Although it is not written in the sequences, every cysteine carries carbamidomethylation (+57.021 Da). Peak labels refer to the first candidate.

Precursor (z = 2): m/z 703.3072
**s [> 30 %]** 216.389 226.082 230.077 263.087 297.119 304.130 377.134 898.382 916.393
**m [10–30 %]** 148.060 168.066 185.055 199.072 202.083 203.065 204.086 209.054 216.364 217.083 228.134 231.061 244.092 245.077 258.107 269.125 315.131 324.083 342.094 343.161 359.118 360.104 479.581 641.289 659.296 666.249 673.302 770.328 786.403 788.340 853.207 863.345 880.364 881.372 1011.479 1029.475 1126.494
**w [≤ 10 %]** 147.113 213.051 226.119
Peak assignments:
148.06	y1
263.09	y2
377.13	y3
244.09	b2
315.13	b3
659.30	b6
788.34	b7
916.39	b8
1029.48	b9
245.08	y2-H2O
359.12	y3-H2O
360.10	y3-NH3
226.08	b2-H2O
297.12	b3-H2O
641.29	b6-H2O
770.33	b7-H2O
898.38	b8-H2O
1011.48	b9-H2O
1126.49	b10-NH3
202.08	internal-ND-CO
228.13	internal-IN
230.08	internal-ND
258.11	internal-EQ
343.16	internal-IND
Peptide candidates: {"ENADKTEQINDE": 0.99}
PTMs: none
Molecular formula: C55H88N16O27
Calculated mass: 1404.6005 Da
Precursor error: -0.5 ppm
Intensity explained: 62%
Specificity: one end was not made by the enzyme
Residues the ladder does not order: E1-N2, D4-T6

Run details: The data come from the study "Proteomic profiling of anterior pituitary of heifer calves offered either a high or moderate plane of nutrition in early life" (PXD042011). In terms of species, the sample is from Bos taurus. Recorded for this sample: material: anterior pituitary; time: 21 weeks of age. The digesting enzyme was trypsin. MS instrument: Q Exactive HF | fragmentation: HCD.